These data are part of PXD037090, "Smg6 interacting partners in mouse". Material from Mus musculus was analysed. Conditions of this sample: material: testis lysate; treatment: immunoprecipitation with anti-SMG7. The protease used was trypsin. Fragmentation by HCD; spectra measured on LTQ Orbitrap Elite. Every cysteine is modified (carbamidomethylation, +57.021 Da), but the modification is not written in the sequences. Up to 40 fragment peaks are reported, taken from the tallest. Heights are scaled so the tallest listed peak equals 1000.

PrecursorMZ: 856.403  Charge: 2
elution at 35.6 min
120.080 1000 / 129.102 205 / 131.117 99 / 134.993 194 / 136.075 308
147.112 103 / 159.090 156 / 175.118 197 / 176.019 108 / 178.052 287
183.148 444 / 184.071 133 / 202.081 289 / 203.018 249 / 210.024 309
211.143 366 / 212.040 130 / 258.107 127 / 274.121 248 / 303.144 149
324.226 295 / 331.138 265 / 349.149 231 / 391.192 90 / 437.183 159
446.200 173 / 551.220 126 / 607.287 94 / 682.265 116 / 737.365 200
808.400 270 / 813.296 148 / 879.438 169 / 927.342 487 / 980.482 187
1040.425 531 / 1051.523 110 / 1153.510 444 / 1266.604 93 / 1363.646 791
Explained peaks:
120.080: F immonium
175.118: y1
183.148: internal PI-CO
184.071: b2-H2O
202.081: b2
211.143: internal PI
324.226: internal PIL
331.138: b3-H2O
349.149: b3
391.192: y3
446.200: b4
551.220: y4
682.265: y5
813.296: y6
927.342: y7
1040.425: y8
1153.510: y9
1266.604: y10
1363.646: y11
Candidates:
* (carb)-ASFPILLNMMCSER: 0.85
* anything else: 0.15
Theoretical neutral mass: 1710.7892 Da
Explained intensity: 62%
Cleavages seen: 11 of 13
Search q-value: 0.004
Source protein: Inositol 1,4,5-trisphosphate-gated calcium channel ITPR2 (Itpr2, Q9Z329)
Protein positions: 1350-1363
Observed mass: 1710.791 Da
Residues the ladder does not order: A1-S2, S12-E13